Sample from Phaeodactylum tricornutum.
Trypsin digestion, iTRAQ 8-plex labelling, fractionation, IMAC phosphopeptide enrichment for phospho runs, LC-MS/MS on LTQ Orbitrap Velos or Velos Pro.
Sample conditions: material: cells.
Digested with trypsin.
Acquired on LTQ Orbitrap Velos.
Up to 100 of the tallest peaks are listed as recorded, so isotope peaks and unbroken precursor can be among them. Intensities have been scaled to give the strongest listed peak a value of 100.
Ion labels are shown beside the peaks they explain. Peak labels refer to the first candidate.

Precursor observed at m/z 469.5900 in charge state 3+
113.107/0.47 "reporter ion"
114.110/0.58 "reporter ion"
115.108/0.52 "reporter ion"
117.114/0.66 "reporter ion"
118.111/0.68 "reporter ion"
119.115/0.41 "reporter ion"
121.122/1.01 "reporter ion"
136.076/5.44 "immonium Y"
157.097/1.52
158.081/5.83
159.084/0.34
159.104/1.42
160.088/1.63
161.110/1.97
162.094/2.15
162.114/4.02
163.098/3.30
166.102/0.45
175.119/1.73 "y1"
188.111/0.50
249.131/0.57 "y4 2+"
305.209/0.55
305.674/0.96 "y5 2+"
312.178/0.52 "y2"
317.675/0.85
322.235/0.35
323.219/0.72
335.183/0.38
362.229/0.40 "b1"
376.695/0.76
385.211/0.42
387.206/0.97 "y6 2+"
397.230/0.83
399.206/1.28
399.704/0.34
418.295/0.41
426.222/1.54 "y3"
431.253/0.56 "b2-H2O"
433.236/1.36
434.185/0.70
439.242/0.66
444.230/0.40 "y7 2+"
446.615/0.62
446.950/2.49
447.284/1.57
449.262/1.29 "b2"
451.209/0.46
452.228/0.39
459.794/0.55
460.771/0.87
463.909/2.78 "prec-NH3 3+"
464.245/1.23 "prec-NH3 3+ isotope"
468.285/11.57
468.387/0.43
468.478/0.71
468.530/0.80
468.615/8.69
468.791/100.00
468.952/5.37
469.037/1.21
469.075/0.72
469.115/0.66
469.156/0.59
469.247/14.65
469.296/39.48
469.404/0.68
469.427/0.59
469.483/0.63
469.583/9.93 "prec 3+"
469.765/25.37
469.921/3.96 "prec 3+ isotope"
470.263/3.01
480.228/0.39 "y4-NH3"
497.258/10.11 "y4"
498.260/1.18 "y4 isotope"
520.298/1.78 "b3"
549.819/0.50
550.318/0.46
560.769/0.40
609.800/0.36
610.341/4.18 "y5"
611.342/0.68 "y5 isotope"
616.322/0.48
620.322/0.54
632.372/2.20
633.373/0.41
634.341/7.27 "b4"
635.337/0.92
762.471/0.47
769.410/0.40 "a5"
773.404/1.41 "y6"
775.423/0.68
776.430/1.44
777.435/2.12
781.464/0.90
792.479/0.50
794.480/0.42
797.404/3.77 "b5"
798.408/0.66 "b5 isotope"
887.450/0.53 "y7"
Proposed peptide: (+304.21)-GSANYIANHR (probable)
Modifications: an iTRAQ 8-plex tag on the N-terminus
Formula: C53[13C]7H95N20[15N]O18
Calculated monoisotopic mass: 1405.7369 Da
Precursor error: +8.0 ppm
Bond coverage: 9 of 9
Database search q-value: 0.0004
Neutral mass: 1405.748 Da